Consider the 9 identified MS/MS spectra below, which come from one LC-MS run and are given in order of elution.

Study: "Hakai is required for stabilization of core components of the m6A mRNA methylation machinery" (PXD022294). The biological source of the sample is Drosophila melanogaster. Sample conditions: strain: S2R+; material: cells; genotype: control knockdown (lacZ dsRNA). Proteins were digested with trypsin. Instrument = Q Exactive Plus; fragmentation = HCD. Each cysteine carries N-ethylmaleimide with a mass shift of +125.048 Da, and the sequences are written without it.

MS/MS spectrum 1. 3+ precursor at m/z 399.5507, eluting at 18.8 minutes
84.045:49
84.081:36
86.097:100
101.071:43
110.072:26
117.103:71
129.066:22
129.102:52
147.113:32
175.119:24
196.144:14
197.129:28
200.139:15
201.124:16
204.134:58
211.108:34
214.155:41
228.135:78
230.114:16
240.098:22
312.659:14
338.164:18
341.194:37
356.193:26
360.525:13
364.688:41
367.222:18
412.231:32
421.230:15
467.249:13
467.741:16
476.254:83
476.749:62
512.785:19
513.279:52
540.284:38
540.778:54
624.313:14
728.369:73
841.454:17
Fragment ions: 147.113: y1+ +K, 204.134: y2+ +G, 341.194: y3+ +H, 412.231: y4+ +A, 513.279: y5+ +T, 728.369: y7+ +SQ, 364.688: y7++, 841.454: y8+ +I, 421.230: y8++, 228.135: b2+ +VQ, 356.193: b3+ +Q, 129.102: y1-H2O+, 624.313: y6-NH3+, 312.659: y6-NH3++, 476.254: y9-H2O++, 476.749: y9-NH3++, 540.284: y10-H2O++, 540.778: y10-NH3++, 211.108: b2-NH3+, 200.139: a2+, 201.124: int. IS, 230.114: int. QT, 84.045: imm(Q-NH3), 84.081: imm(K-NH3), 86.097: imm(L/I), 101.071: imm(Q), 110.072: imm(H)
Candidate: VQQISQTAHGK
Posterior probability: 99%
Mass error: -0.6 ppm | Measured neutral mass: 1195.630 Da

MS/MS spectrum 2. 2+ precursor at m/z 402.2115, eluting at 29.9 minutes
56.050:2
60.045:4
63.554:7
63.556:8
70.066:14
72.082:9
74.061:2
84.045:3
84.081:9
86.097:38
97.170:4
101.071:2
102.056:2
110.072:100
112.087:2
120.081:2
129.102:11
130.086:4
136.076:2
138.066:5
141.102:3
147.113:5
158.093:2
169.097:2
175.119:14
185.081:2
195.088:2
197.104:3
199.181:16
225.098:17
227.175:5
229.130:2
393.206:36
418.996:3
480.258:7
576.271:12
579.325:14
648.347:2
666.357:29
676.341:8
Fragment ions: 175.119: y1+ +R, 480.258: y4+ +SFA, 579.325: y5+ +V, 666.357: y6+ +S, 225.098: b2+ +HS, 158.093: y1-NH3+, 229.130: y2-NH3+, 648.347: y6-H2O+, 197.104: a2+, 393.206: precursor-H2O++, 60.045: imm(S), 72.082: imm(V), 110.072: imm(H), 112.087: imm(R-NH3), 120.081: imm(F)
Candidate: HSVSFAR
Posterior probability: 99%
Mass error: -0.2 ppm | Measured neutral mass: 802.408 Da

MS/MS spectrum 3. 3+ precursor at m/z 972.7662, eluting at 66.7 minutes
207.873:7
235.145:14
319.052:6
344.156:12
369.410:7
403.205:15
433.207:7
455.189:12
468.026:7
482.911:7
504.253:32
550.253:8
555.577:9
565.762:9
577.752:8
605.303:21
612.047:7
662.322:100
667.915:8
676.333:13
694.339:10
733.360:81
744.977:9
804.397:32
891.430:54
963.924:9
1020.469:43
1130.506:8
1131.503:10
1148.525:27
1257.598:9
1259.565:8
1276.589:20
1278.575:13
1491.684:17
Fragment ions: 403.205: y3+ +NNR, 504.253: y4+ +T, 605.303: y5+ +T, 662.322: y6+ +G, 733.360: y7+ +A, 804.397: y8+ +A, 891.430: y9+ +S, 1020.469: y10+ +E, 1148.525: y11+ +Q, 1276.589: y12+ +Q, 1491.684: y14+ +SQ, 694.339: b7+, 1131.503: y11-NH3+, 565.762: y11-H2O++, 1259.565: y12-NH3+, 676.333: b7-H2O+, 235.145: a2+, 344.156: int. SQQ
Candidate: VYGSTSVGSDNSAAESQQQESAAGTTNNR
Posterior probability: 90%
Mass error: +0.1 ppm | Measured neutral mass: 2915.277 Da

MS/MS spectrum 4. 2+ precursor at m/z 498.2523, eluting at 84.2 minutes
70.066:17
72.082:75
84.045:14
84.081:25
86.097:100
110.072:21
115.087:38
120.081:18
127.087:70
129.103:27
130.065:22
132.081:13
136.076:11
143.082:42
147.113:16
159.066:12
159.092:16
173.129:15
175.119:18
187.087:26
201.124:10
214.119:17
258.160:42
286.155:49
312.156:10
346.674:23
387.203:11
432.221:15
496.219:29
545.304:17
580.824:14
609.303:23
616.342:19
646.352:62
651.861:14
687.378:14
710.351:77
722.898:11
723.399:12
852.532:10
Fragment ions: 175.119: y1+ +R, 496.219: y4+ +SSM[Oxidation], 609.303: y5+ +I, 710.351: y6+ +T, 286.155: b2+ +VW, 387.203: b3+ +T, 432.221: y4-CH4SO+, 545.304: y5-CH4SO+, 646.352: y6-CH4SO+, 346.674: y6-H2O++, 258.160: a2+, 173.129: int. IS-CO, 201.124: int. IS, 72.082: imm(V), 86.097: imm(L/I), 159.092: imm(W)
Candidate: VWTISSM[Oxidation]R
Posterior probability: 99%
Mass error: -0.6 ppm | Measured neutral mass: 994.490 Da

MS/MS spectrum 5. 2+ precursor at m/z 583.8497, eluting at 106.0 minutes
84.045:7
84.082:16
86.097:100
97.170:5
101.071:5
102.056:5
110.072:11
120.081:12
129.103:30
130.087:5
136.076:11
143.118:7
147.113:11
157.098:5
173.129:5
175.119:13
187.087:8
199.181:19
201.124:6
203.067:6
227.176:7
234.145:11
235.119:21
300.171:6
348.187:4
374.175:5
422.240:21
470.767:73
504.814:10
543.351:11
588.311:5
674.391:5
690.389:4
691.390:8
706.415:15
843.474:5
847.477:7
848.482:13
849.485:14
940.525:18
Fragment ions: 147.113: y1+ +K, 234.145: y2+ +S, 543.351: y5+ +PVL, 706.415: y6+ +Y, 843.474: y7+ +H, 422.240: y7++, 940.525: y8+ +P, 470.767: y8++, 227.176: b2+ +IL, 129.103: y1-H2O+, 130.087: y1-NH3+, 199.181: a2+, 173.129: int. LS-CO, 201.124: int. LS, 235.119: int. PH, 84.082: imm(K-NH3), 86.097: imm(L/I), 110.072: imm(H), 136.076: imm(Y)
Candidate: ILPHYPVLSK
Posterior probability: 99%
Mass error: -0.9 ppm | Measured neutral mass: 1165.685 Da

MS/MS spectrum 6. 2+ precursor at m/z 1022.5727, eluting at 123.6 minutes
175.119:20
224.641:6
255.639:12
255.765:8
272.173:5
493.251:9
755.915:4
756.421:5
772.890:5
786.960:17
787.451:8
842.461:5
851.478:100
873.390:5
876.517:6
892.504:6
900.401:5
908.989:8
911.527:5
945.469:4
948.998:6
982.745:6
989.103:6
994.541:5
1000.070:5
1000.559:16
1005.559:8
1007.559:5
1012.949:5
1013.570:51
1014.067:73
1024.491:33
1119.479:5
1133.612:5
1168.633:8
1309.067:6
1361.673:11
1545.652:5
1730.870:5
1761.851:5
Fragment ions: 175.119: y1+ +R, 876.517: y8+, 1005.559: y9+ +E, 1133.612: y10+ +Q, 786.960: y14++, 851.478: y15++ +E, 908.989: y16++ +D, 911.527: b8+, 1168.633: b10+ +QE, 842.461: b15++, 1013.570: precursor-H2O++, 1014.067: precursor-NH3++
Candidate: KVDEIIGRQETTLSLVSR
Posterior probability: 90%
Mass error: -0.8 ppm | Measured neutral mass: 2043.131 Da

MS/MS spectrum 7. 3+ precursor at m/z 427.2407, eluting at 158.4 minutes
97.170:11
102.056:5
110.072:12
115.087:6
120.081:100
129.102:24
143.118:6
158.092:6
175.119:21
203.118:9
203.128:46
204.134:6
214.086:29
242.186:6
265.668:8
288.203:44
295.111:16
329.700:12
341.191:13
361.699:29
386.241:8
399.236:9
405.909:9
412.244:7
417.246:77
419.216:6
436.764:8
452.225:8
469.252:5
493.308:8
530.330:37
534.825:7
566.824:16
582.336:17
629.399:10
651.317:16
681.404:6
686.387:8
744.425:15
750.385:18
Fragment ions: 175.119: y1+ +R, 288.203: y2+ +L, 417.246: y3+ +E, 530.330: y4+ +I, 265.668: y4++, 629.399: y5+ +V, 744.425: y6+ +D, 436.764: y7++ +K, 493.308: y8++ +L, 566.824: y9++ +M[Oxidation], 295.111: b2+ +FM[Oxidation], 651.317: b5+ +LKD, 750.385: b6+ +V, 158.092: y1-NH3+, 399.236: y3-H2O+, 534.825: y9-CH4SO++, 686.387: b6-CH4SO+, 405.909: precursor-CH4SO+++, 242.186: int. LK, 102.056: imm(E), 120.081: imm(F)
Candidate: FM[Oxidation]LKDVIELR
Posterior probability: 99%
Mass error: -0.3 ppm | Measured neutral mass: 1278.700 Da

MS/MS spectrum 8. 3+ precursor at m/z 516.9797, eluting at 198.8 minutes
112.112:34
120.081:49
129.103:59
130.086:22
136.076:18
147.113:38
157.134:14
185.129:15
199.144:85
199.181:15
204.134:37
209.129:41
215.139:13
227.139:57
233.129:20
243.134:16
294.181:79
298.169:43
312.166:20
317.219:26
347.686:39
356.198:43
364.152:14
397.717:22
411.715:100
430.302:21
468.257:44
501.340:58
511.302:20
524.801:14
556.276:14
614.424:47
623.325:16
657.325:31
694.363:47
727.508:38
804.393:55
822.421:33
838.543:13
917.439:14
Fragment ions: 147.113: y1+ +K, 204.134: y2+ +G, 317.219: y3+ +L, 430.302: y4+ +L, 501.340: y5+ +A, 614.424: y6+ +I, 727.508: y7+ +L, 623.325: b5+, 312.166: b5++, 694.363: b6+ +A, 347.686: b6++, 822.421: b7+ +Q, 411.715: b7++, 468.257: b8++ +L, 524.801: b9++ +I, 129.103: y1-H2O+, 130.086: y1-NH3+, 838.543: y8-NH3+, 511.302: precursor-NH3+++, 157.134: int. LA-CO, 185.129: int. LA, 215.139: int. TL
Candidate: HRDTLAQLIALLGK
Posterior probability: 99%
Mass error: +1.6 ppm | Measured neutral mass: 1547.917 Da

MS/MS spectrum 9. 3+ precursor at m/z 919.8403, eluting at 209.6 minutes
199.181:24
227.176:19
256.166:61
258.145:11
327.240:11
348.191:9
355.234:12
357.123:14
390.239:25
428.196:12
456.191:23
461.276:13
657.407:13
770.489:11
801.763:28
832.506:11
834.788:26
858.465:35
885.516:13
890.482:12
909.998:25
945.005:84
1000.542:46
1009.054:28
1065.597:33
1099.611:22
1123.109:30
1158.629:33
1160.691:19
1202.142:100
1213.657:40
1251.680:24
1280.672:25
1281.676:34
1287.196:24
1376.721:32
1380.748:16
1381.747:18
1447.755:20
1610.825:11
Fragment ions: 945.005: y16++, 1009.054: y17++ +K, 1065.597: y18++ +L, 1123.109: y19++ +D, 1158.629: y20++ +A, 1202.142: y21++ +S, 1251.680: y22++ +V, 834.788: y22+++, 1287.196: y23++ +A, 858.465: y23+++, 256.166: b3+ +ALA, 355.234: b4+ +V, 1000.542: y17-NH3++, 327.240: a4+, 258.145: int. AVS
Candidate: ALAVSADLKPNGIREVFFELNGQLR
Posterior probability: 90%
Mass error: +0.6 ppm | Measured neutral mass: 2756.499 Da